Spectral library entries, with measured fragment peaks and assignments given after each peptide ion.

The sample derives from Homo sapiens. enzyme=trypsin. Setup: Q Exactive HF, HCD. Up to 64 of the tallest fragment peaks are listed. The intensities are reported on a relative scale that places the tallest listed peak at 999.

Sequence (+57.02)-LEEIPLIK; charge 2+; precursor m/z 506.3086
102.056	54	imm(E)
104.071	207	?
110.072	31	?
120.081	109	?
122.081	89	?
123.081	39	?
126.079	42	?
129.102	138	y1-H2O
130.087	83	y1-NH3
134.081	198	?
136.076	39	?
141.102	35	?
143.118	999	a1
147.113	121	y1
161.093	28	?
171.114	36	b1
175.119	89	?
178.108	57	?
183.149	38	int IP-CO
185.056	30	?
199.145	38	?
204.134	34	?
211.143	122	int IP
218.004	150	?
218.030	48	?
227.138	69	?
236.150	51	?
242.078	39	?
243.134	44	int EI
247.165	80	?
251.068	148	?
255.134	63	?
260.197	83	y2
261.158	28	?
272.161	201	a2
275.161	36	?
296.191	31	?
300.155	90	b2
308.090	84	?
321.170	40	?
322.187	138	?
324.228	83	int IPL
349.164	54	?
367.174	30	?
372.174	45	int EEI
379.115	43	?
380.120	56	?
384.176	34	?
395.170	81	?
429.198	81	b3
446.203	40	?
453.270	32	int EIPL
470.335	419	y4
488.315	64	?
583.417	79	y5
606.335	37	?
623.279	44	?
712.458	144	y6
736.362	81	?
769.397	35	?
841.504	133	y7
850.448	28	?
853.504	29	?
897.460	31	?
Estimated confidence: very likely

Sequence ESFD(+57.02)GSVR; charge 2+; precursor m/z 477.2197
101.071	210	?
102.055	99	a1
104.071	53	?
112.051	157	?
120.081	999	imm(F)
126.056	58	?
129.103	129	?
130.087	57	?
134.081	136	?
136.062	95	?
136.076	107	?
141.066	59	?
143.118	156	?
145.061	61	int GS
147.113	58	?
152.057	128	?
171.077	148	?
175.119	285	y1
189.087	84	a2
197.092	81	?
199.072	134	b2-H2O
200.139	46	?
207.077	84	?
207.112	87	?
217.100	93	?
217.822	73	?
217.848	142	?
225.087	95	?
242.112	49	?
244.093	63	?
252.098	194	?
261.155	64	?
270.109	117	?
274.189	87	y2
289.162	58	?
290.136	72	?
300.135	46	?
305.181	49	?
306.145	61	?
308.090	54	?
318.177	125	?
320.124	53	int FD(+57.02)
351.165	63	?
361.222	85	y3
369.184	100	y6++
374.203	84	?
387.716	45	?
388.228	52	?
414.201	124	?
415.160	111	?
418.241	624	y4
419.229	159	?
432.210	67	?
515.260	78	?
521.274	136	?
551.292	108	?
566.291	90	?
590.290	570	y5
664.377	118	?
710.372	51	?
737.357	207	y6
792.438	50	?
824.386	55	y7
825.395	71	?
Estimated confidence: very likely

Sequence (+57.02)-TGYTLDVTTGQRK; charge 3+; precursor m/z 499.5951
101.072	256	imm(Q)
102.055	209	?
113.071	206	?
115.087	171	?
120.081	221	?
129.102	403	y1-H2O
130.087	141	y1-NH3
131.082	607	a1
134.081	244	?
136.076	999	imm(Y)
141.066	179	?
143.081	247	?
143.118	236	?
144.077	151	?
147.113	319	y1
170.093	226	?
171.077	187	?
172.072	136	?
175.119	347	?
187.108	143	?
187.144	384	int TL-CO
188.103	152	a2
193.097	189	?
198.087	396	b2-H2O
200.139	246	?
214.155	299	?
215.139	135	int TL
216.098	593	b2
226.118	265	?
235.108	326	?
237.123	156	int YT-CO
247.108	575	int YT-H2O
260.197	251	?
263.103	147	?
265.118	343	int YT
295.174	231	y5++
322.139	160	int GYT
330.166	370	int TLD
345.701	180	y6++
361.197	151	?
395.232	228	y7++
438.272	197	?
452.746	237	y8++
461.246	169	?
475.240	146	?
476.770	188	?
488.295	378	y4
493.228	161	int YTLD
509.290	400	y9++
559.812	567	y10++
576.288	330	?
589.342	643	y5
638.345	143	?
641.344	336	y11++
644.375	132	?
669.854	222	y12++
690.393	773	y6
705.335	278	?
708.322	155	b6
758.411	282	?
772.431	358	y7-NH3
789.465	361	y7
904.483	556	y8
1017.568	149	y9
Estimated confidence: very likely